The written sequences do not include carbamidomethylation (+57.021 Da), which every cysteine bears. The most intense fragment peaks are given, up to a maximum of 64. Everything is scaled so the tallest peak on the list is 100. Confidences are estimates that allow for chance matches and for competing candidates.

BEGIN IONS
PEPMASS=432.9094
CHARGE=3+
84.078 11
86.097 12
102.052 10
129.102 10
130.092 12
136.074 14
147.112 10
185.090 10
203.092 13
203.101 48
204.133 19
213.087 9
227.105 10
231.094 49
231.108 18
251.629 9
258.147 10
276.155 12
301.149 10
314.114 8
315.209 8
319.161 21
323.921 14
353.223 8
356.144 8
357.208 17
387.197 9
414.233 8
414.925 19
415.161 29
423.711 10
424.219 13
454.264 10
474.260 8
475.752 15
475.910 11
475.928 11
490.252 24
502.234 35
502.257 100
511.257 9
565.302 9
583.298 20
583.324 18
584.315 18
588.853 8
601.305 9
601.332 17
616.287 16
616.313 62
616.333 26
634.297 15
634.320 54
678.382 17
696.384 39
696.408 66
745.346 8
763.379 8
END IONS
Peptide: KLDPEIVPEEK, probability 99%
Precursor mass error: +7.0 ppm; Share of listed intensity explained: 31%; Source protein: mRNA cap guanine-N(7) methyltransferase (RNMT, O43148); Protein positions: 83-93; Species: Homo sapiens; Order taken from the database: K1-D3
Matched peaks: 86.097 Imm-L/I; 129.102 y1-H2O; 147.112 y1; 203.101 y3(2+); 251.629 y4(2+); 258.147 y2-H2O; 276.155 y2; 356.144 internal PEE; 357.208 b3; 454.264 b4; 502.257 y4; 565.302 b5-H2O; 583.298 b5; 601.305 y5; 678.382 b6-H2O; 696.384 b6

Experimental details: This one is from Homo sapiens. Recorded for this sample: material: induced pluripotent stem cells; strain: 32R1-P32. Digested with trypsin. The instrument in this experiment was TripleTOF 5600.